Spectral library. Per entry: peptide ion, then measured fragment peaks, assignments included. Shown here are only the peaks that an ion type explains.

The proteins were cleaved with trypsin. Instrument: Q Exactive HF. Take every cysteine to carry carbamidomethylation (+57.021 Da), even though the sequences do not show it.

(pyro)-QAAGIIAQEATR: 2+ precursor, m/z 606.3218
175.1179; 15 y(1) | 254.1122; 41 b(3) | 283.1405; 13 a(4) | 311.1335; 50 b(4) | 347.2002; 13 y(3) | 396.2222; 54 a(5)
424.2180; 19 b(5) | 604.3048; 22 y(5) | 675.3401; 84 y(6) | 788.4255; 100 y(7)
ID confidence: near certain

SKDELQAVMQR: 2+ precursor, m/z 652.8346
175.1188; 14 y(1) | 216.1338; 27 b(2) | 331.1618; 13 b(3) | 533.2885; 17 y(4) | 604.3207; 73 y(5) | 732.3772; 75 y(6)
845.4670; 24 y(7) | 974.5114; 23 y(8) | 1089.5306; 100 y(9)
ID confidence: near certain

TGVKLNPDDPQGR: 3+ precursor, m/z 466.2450
158.0919; 4 y(1)-NH3 | 159.0762; 8 b(2) | 175.1191; 22 y(1) | 185.0925; 4 int PD-CO | 212.1035; 4 int NP | 213.0870; 9 int PD
226.1183; 6 int PQ | 229.1302; 9 y(4) 2+ | 232.1402; 4 y(2) | 240.1346; 4 b(3)-H2O | 328.1126; 14 int PDD | 343.1708; 4 y(3)-NH3
360.1990; 20 y(3) | 457.2510; 100 y(4) | 481.3151; 6 b(5)-H2O | 499.3253; 8 b(5) | 572.2785; 15 y(5) | 613.3679; 23 b(6)
ID confidence: near certain